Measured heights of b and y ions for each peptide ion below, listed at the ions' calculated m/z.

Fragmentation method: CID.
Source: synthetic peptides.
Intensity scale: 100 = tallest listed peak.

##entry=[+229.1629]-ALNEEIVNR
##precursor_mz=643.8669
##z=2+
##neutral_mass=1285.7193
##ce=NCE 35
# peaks
289.162 ... 3 (y2) / 301.207 ... 25 (b1) / 388.230 ... 7 (y3) / 414.291 ... 18 (b2)
501.314 ... 58 (y4) / 528.334 ... 20 (b3) / 630.357 ... 36 (y5) / 657.377 ... 35 (b4)
759.400 ... 15 (y6) / 786.419 ... 100 (b5) / 873.442 ... 31 (y7) / 899.504 ... 61 (b6)
986.527 ... 36 (y8) / 998.572 ... 42 (b7) / 1112.615 ... 32 (b8)

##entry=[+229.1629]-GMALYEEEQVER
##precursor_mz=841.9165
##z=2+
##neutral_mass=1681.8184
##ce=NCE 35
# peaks
287.192 ... 26 (b1) / 304.162 ... 3 (y2) / 395.190 ... 1 (y6^2) / 403.230 ... 4 (y3)
418.232 ... 54 (b2) / 489.269 ... 81 (b3) / 531.289 ... 50 (y4) / 597.786 ... 1 (y9^2)
602.353 ... 100 (b4) / 633.304 ... 1 (y10^2) / 660.331 ... 63 (y5) / 765.417 ... 77 (b5)
789.374 ... 70 (y6) / 894.459 ... 97 (b6) / 918.416 ... 36 (y7) / 1023.502 ... 92 (b7)
1081.480 ... 85 (y8) / 1152.544 ... 70 (b8) / 1194.564 ... 47 (y9) / 1265.601 ... 47 (y10)
1280.603 ... 40 (b9) / 1379.671 ... 23 (b10) / 1396.641 ... 15 (y11) / 1508.714 ... 48 (b11)

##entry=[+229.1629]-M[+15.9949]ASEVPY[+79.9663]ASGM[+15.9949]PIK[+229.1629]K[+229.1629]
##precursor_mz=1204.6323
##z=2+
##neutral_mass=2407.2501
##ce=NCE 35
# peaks
376.276 ... 13 (y1) / 377.206 ... 3 (b1) / 448.243 ... 4 (b2) / 535.275 ... 5 (b3)
617.883 ... 3 (y7^2) / 653.402 ... 2 (y8^2) / 664.317 ... 37 (b4) / 733.534 ... 25 (y2)
763.386 ... 100 (b5) / 774.917 ... 5 (y9^2) / 823.443 ... 7 (y10^2) / 846.618 ... 4 (y3)
860.439 ... 8 (b6) / 872.977 ... 3 (y11^2) / 937.499 ... 4 (y12^2) / 943.670 ... 46 (y4)
1016.533 ... 14 (y14^2) / 1090.706 ... 9 (y5) / 1103.468 ... 6 (b7) / 1147.727 ... 38 (y6)
1174.505 ... 40 (b8) / 1234.759 ... 12 (y7) / 1261.537 ... 2 (b9) / 1305.797 ... 3 (y8)
1318.559 ... 3 (b10) / 1465.594 ... 9 (b11) / 1548.826 ... 19 (y9) / 1645.879 ... 63 (y10)
1675.731 ... 6 (b13) / 1744.947 ... 16 (y11) / 1961.022 ... 3 (y13)

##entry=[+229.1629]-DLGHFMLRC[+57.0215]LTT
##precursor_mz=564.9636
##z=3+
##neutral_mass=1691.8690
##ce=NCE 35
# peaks
221.113 ... 5 (y2) / 326.684 ... 52 (b4^2) / 345.197 ... 15 (b1) / 400.219 ... 52 (b5^2)
458.281 ... 3 (b2) / 465.739 ... 15 (b6^2) / 494.228 ... 2 (y4) / 515.303 ... 37 (b3)
521.265 ... 5 (y8^2) / 522.281 ... 8 (b7^2) / 589.794 ... 3 (y9^2) / 600.331 ... 15 (b8^2)
650.329 ... 13 (y5) / 652.362 ... 34 (b4) / 674.847 ... 6 (y11^2) / 680.347 ... 19 (b9^2)
736.889 ... 100 (b10^2) / 763.413 ... 24 (y6) / 787.413 ... 79 (b11^2) / 894.454 ... 34 (y7)
1041.522 ... 16 (y8) / 1043.555 ... 3 (b7)

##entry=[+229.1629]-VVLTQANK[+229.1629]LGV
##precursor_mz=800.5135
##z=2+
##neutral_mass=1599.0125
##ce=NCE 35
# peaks
329.239 ... 25 (b1) / 428.307 ... 30 (b2) / 541.391 ... 24 (b3) / 636.398 ... 1 (y10^2)
642.439 ... 24 (b4) / 645.450 ... 7 (y4) / 656.921 ... 79 (b8^2) / 713.463 ... 100 (b9^2)
741.974 ... 47 (b10^2) / 759.493 ... 14 (y5) / 770.497 ... 15 (b5) / 830.530 ... 19 (y6)
841.534 ... 11 (b6) / 955.577 ... 4 (b7) / 958.588 ... 13 (y7) / 1059.636 ... 30 (y8)
1172.720 ... 27 (y9) / 1271.788 ... 33 (y10) / 1425.919 ... 2 (b9)

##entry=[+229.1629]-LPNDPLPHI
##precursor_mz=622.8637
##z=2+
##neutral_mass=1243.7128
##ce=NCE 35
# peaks
269.161 ... 5 (y2) / 343.254 ... 7 (b1) / 366.214 ... 52 (y3) / 557.316 ... 19 (b8^2)
576.350 ... 81 (y5) / 669.377 ... 100 (b4) / 766.430 ... 1 (b5) / 879.514 ... 58 (b6)
902.473 ... 5 (y8) / 976.567 ... 1 (b7)

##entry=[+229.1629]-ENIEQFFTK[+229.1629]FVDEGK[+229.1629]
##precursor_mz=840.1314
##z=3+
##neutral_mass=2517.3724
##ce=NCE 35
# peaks
359.213 ... 11 (b1) / 376.276 ... 7 (y1) / 433.297 ... 33 (y2) / 473.256 ... 14 (b2)
562.340 ... 100 (y3) / 586.340 ... 12 (b3) / 677.367 ... 39 (y4) / 691.408 ... 12 (y8^2)
715.382 ... 26 (b4) / 764.942 ... 14 (y9^2) / 776.435 ... 30 (y5) / 843.441 ... 12 (b5)
871.980 ... 21 (b10^2) / 902.506 ... 14 (y11^2) / 921.514 ... 23 (b11^2) / 923.504 ... 30 (y6)
967.027 ... 11 (y12^2) / 979.027 ... 89 (b12^2) / 990.509 ... 12 (b6) / 1023.569 ... 11 (y13^2)
1043.548 ... 44 (b13^2) / 1072.059 ... 14 (b14^2) / 1137.578 ... 11 (b7) / 1238.625 ... 5 (b8)
1280.761 ... 4 (y7) / 1381.809 ... 4 (y8) / 1528.878 ... 2 (y9) / 1804.005 ... 2 (y11)

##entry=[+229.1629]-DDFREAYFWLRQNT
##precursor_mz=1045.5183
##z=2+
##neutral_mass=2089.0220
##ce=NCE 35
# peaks
345.197 ... 4 (b1) / 460.224 ... 9 (b2) / 518.268 ... 1 (y4) / 631.352 ... 2 (y5)
730.346 ... 2 (b9^2) / 742.376 ... 2 (y11^2) / 763.394 ... 3 (b4) / 786.888 ... 3 (b10^2)
815.910 ... 100 (y12^2) / 817.432 ... 5 (y6) / 864.938 ... 12 (b11^2) / 873.423 ... 52 (y13^2)
892.436 ... 4 (b5) / 928.968 ... 3 (b12^2) / 963.473 ... 3 (b6) / 964.500 ... 7 (y7)
985.989 ... 28 (b13^2) / 1126.537 ... 1 (b7) / 1127.563 ... 3 (y8) / 1198.600 ... 6 (y9)
1273.605 ... 1 (b8) / 1327.643 ... 4 (y10) / 1572.768 ... 1 (b10) / 1630.812 ... 6 (y12)
1728.870 ... 2 (b11) / 1745.839 ... 3 (y13)

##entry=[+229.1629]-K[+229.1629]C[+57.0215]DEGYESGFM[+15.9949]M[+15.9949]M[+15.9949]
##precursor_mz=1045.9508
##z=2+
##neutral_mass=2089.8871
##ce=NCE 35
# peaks
313.089 ... 4 (y2) / 460.124 ... 8 (y3) / 587.428 ... 14 (b1) / 606.310 ... 3 (b6^2)
607.192 ... 4 (y4) / 664.214 ... 6 (y5) / 670.831 ... 14 (b7^2) / 714.347 ... 8 (b8^2)
742.858 ... 12 (b9^2) / 747.459 ... 3 (b2) / 751.246 ... 12 (y6) / 816.392 ... 38 (b10^2)
862.486 ... 100 (b3) / 880.289 ... 4 (y7) / 889.910 ... 51 (b11^2) / 963.428 ... 35 (b12^2)
991.528 ... 32 (b4) / 1048.550 ... 3 (b5) / 1100.373 ... 6 (y9) / 1211.613 ... 27 (b6)
1229.416 ... 12 (y10) / 1340.656 ... 56 (b7) / 1344.443 ... 1 (y11) / 1427.688 ... 19 (b8)
1484.709 ... 10 (b9) / 1504.474 ... 2 (y12) / 1631.778 ... 26 (b10) / 1778.813 ... 7 (b11)

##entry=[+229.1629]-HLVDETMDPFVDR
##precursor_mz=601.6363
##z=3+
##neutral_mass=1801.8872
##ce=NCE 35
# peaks
175.119 ... 2 (y1) / 240.660 ... 2 (b2^2) / 268.645 ... 1 (y4^2) / 290.146 ... 7 (y2)
317.171 ... 19 (y5^2) / 347.708 ... 17 (b4^2) / 367.229 ... 5 (b1) / 374.685 ... 6 (y6^2)
389.214 ... 6 (y3) / 412.229 ... 18 (b5^2) / 440.205 ... 8 (y7^2) / 462.753 ... 52 (b6^2)
480.313 ... 10 (b2) / 490.729 ... 8 (y8^2) / 528.273 ... 6 (b7^2) / 536.283 ... 7 (y4)
555.250 ... 7 (y9^2) / 579.382 ... 21 (b3) / 585.787 ... 100 (b8^2) / 612.764 ... 21 (y10^2)
633.336 ... 69 (y5) / 634.313 ... 29 (b9^2) / 662.298 ... 3 (y11^2) / 694.409 ... 12 (b4)
707.847 ... 5 (b10^2) / 718.840 ... 14 (y12^2) / 748.362 ... 55 (y6) / 757.382 ... 6 (b11^2)
814.895 ... 3 (b12^2) / 823.451 ... 8 (b5) / 879.403 ... 20 (y7) / 924.499 ... 7 (b6)
980.451 ... 8 (y8) / 1055.539 ... 2 (b7) / 1109.493 ... 1 (y9) / 1170.566 ... 5 (b8)
1224.520 ... 3 (y10)

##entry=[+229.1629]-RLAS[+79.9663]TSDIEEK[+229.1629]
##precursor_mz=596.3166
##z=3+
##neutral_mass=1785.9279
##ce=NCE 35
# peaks
193.639 ... 3 (b1^2) / 250.181 ... 2 (b2^2) / 285.700 ... 9 (b3^2) / 369.199 ... 2 (b4^2)
374.226 ... 1 (y4^2) / 376.276 ... 26 (y1) / 386.271 ... 3 (b1) / 463.239 ... 15 (b6^2)
475.256 ... 1 (y6^2) / 499.355 ... 3 (b2) / 505.318 ... 37 (y2) / 520.752 ... 100 (b7^2)
525.779 ... 2 (y7^2) / 570.393 ... 17 (b3) / 577.294 ... 38 (b8^2) / 634.361 ... 53 (y3)
641.816 ... 34 (b9^2) / 644.797 ... 4 (y9^2) / 701.339 ... 2 (y10^2) / 706.337 ... 10 (b10^2)
737.391 ... 1 (b4) / 747.445 ... 70 (y4) / 862.472 ... 16 (y5) / 925.471 ... 3 (b6)
949.504 ... 8 (y6) / 1040.498 ... 1 (b7) / 1050.552 ... 9 (y7) / 1217.550 ... 1 (y8)

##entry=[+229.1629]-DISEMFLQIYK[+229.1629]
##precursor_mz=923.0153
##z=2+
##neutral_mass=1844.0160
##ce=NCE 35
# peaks
345.197 ... 40 (b1) / 376.276 ... 43 (y1) / 458.281 ... 28 (b2) / 539.339 ... 100 (y2)
545.313 ... 19 (b3) / 652.423 ... 57 (y3) / 674.356 ... 62 (b4) / 780.482 ... 64 (y4)
805.396 ... 73 (b5) / 893.566 ... 58 (y5) / 952.465 ... 74 (b6) / 1040.634 ... 54 (y6)
1065.549 ... 69 (b7) / 1171.675 ... 53 (y7) / 1193.607 ... 80 (b8) / 1300.717 ... 18 (y8)
1306.691 ... 58 (b9) / 1387.749 ... 50 (y9) / 1469.755 ... 28 (b10) / 1500.833 ... 24 (y10)

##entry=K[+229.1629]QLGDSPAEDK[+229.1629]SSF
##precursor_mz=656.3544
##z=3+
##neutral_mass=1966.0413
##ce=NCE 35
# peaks
253.118 ... 4 (y2) / 340.150 ... 6 (y3) / 349.208 ... 3 (y4^2) / 386.232 ... 8 (b5^2)
406.721 ... 4 (y5^2) / 429.748 ... 27 (b6^2) / 471.243 ... 8 (y6^2) / 478.274 ... 6 (b7^2)
486.324 ... 16 (b2) / 513.793 ... 13 (b8^2) / 555.287 ... 100 (y8^2) / 578.314 ... 35 (b9^2)
598.803 ... 15 (y9^2) / 599.408 ... 32 (b3) / 635.827 ... 77 (b10^2) / 684.828 ... 13 (y11^2)
697.408 ... 10 (y4) / 741.370 ... 19 (y12^2) / 771.456 ... 18 (b5) / 805.399 ... 6 (y13^2)
812.435 ... 25 (y5) / 814.456 ... 81 (b11^2) / 857.972 ... 23 (b12^2) / 858.488 ... 81 (b6)
901.488 ... 5 (b13^2) / 941.478 ... 15 (y6) / 955.541 ... 3 (b7) / 1012.515 ... 4 (y7)
1026.578 ... 4 (b8) / 1109.568 ... 16 (y8) / 1155.621 ... 5 (b9) / 1196.600 ... 3 (y9)